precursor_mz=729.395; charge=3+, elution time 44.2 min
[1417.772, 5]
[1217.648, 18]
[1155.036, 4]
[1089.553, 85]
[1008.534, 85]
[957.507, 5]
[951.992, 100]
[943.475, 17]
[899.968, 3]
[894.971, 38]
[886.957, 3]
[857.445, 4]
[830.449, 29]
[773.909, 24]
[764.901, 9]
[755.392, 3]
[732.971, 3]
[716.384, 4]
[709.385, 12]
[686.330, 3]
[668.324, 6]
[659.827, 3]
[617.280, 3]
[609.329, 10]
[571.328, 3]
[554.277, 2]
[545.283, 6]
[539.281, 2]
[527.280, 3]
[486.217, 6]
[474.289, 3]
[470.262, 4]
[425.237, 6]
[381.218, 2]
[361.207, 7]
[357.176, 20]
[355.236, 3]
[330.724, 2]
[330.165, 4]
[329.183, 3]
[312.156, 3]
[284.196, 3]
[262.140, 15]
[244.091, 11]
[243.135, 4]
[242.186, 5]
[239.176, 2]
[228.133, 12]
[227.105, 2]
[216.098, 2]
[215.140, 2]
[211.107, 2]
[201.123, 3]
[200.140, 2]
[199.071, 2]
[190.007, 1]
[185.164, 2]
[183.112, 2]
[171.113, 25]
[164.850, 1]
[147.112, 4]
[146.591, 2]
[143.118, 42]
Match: AVINELESLKPEFNQLVDK
P(correct): 99%
PTMs: none
Intensity explained: 88%
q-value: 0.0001
Order taken from the database: A1-V2, S8-L9, P11-Q15
Identified fragments: a2 at 143.12, y1 at 147.11, b2 at 171.11, int(SL-H2O) at 183.11, int(IN-CO) at 200.14, int(SL) at 201.12, int(EL-CO) at 215.14, int(NE-CO) at 216.10, int(IN) at 228.13, int(LK) at 242.19, int(EL) at 243.14, int(NE) at 244.09, y2 at 262.14, b3 at 284.20, int(LES-H2O) at 312.16, int(LES) at 330.17, int(INE) at 357.18, y3 at 361.21, int(INEL) at 470.26, y4 at 474.29, int(NELE) at 486.22, b5 at 527.28, y9²⁺ at 545.28, y10²⁺ at 609.33, y12²⁺ at 709.39, y13-H2O²⁺ at 764.90, y13²⁺ at 773.91, y14²⁺ at 830.45, y15²⁺ at 894.97, y16-NH3²⁺ at 943.48, y16²⁺ at 951.99, y17²⁺ at 1008.53, y9 at 1089.55, y10 at 1217.65, y12 at 1417.77

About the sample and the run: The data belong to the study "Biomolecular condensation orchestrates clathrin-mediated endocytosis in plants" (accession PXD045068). Taxon: Arabidopsis thaliana. PSB-D Arabidopsis cell suspension cultures expressing AtEH1-linker-TurboID; biotinylated proteins streptavidin-enriched and digested; LC-MS/MS on Q Exactive; Mascot search; enrichment scored against unrelated-bait TurboID datasets. Proteins were proteolysed with trypsin. Run on Q Exactive.